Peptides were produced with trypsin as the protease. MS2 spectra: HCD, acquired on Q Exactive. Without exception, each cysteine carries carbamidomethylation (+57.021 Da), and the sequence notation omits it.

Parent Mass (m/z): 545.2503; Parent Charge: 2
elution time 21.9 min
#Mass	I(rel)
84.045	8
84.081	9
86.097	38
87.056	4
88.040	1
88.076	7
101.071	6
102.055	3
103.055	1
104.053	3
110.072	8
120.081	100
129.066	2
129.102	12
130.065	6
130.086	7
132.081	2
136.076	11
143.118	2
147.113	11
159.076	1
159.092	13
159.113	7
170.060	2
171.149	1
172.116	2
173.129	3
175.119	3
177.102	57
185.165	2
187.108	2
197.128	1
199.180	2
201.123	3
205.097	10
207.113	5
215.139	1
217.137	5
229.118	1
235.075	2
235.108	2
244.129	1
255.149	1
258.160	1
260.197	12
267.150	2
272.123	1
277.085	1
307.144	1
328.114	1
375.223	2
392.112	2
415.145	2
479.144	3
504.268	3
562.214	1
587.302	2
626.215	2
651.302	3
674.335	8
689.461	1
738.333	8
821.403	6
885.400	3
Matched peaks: 84.045: immonium E-H2O, 84.081: immonium K-NH3, 86.097: immonium L/I, 88.040: immonium D, 102.055: immonium E, 104.053: immonium M, 120.081: immonium F, 129.102: y1-H2O, 130.086: y1-NH3, 147.113: y1, 177.102: a2, 201.123: internal DL-CO, 205.097: b2, 207.113: internal FS-CO, 229.118: internal DL, 235.075: internal SM(+15.99), 235.108: internal FS, 260.197: y2, 277.085: internal M(+15.99)E, 375.223: y3, 392.112: internal M(+15.99)ED, 479.144: internal SM(+15.99)ED, 504.268: y4, 587.302: y5-CH4SO, 651.302: y5, 674.335: y6-CH4SO, 738.333: y6, 821.403: y7-CH4SO, 885.400: y7
Best hit: GFFSM(+15.99)EDLK, firm, 99%
PTMs: oxidation on M5; Formula: C49H72N10O16S; Calculated mass: 1088.4848 Da; Intensity explained: 75%; Backbone bonds with an ion: 7 of 8; Observed mass: 1088.486 Da